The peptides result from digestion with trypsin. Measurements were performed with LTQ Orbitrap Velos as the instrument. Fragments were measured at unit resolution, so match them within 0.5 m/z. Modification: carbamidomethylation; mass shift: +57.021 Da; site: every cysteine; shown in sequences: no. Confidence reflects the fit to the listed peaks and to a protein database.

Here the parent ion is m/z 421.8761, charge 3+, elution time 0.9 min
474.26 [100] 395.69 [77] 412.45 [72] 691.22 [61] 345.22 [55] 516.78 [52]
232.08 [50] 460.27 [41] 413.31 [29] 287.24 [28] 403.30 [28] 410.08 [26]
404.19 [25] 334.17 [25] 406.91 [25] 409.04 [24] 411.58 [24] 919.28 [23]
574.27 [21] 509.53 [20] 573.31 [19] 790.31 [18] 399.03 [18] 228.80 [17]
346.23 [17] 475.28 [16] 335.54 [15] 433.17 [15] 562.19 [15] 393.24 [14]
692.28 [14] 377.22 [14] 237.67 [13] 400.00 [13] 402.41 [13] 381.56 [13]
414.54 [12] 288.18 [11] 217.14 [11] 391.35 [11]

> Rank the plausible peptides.
FGEVEEVELGR (confidence 99%)

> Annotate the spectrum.
m/z 232.08: y2+
m/z 237.67: y4++
m/z 287.24: y5++
m/z 334.17: b3+
m/z 345.22: y3+
m/z 395.69: b7++
m/z 433.17: b4+
m/z 460.27: b8++
m/z 474.26: y4+
m/z 475.28: y4+ M+1
m/z 516.78: b9++
m/z 562.19: b5+
m/z 573.31: y5+
m/z 691.22: b6+
m/z 692.28: b6+ M+1
m/z 790.31: b7+
m/z 919.28: b8+